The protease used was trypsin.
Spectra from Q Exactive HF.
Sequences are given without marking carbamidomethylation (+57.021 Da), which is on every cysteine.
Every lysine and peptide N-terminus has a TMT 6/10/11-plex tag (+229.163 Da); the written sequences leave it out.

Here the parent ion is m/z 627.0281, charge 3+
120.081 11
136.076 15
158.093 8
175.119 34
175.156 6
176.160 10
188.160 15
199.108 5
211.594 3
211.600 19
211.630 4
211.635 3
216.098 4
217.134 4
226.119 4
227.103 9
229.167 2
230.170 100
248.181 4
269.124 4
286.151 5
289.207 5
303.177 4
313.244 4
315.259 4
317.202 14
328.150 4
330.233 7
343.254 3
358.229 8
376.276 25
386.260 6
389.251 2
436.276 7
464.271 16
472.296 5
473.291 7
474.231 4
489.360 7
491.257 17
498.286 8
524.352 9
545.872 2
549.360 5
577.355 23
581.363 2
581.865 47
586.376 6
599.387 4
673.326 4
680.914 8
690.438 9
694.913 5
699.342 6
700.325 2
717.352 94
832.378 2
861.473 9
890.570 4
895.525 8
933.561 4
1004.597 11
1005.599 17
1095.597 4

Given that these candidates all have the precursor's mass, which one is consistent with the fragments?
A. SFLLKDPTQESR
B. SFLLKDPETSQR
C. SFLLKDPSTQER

B, namely SFLLKDPETSQR. Ion types: b and y; matched: 10 for A, 12 for B and 9 for C.

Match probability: 0.99
Peak labels:
| m/z | ion |
|---|---|
| 120.081 | immonium F |
| 158.093 | y1-NH3 |
| 175.119 | y1 |
| 199.108 | internal PE-CO |
| 216.098 | internal SQ |
| 227.103 | internal PE |
| 230.170 | tag ion |
| 286.151 | y2-NH3 |
| 289.207 | a1 |
| 303.177 | y2 |
| 317.202 | b1 |
| 328.150 | internal PET |
| 436.276 | a2 |
| 464.271 | b2 |
| 473.291 | internal KD |
| 474.231 | y4-NH3 |
| 491.257 | y4 |
| 524.352 | b5++ |
| 549.360 | a3 |
| 577.355 | b3 |
| 581.865 | b6++ |
| 586.376 | internal LKD |
| 690.438 | b4 |
| 694.913 | b8++ |
| 699.342 | y6-H2O |
| 700.325 | y6-NH3 |
| 717.352 | y6 |
| 832.378 | y7 |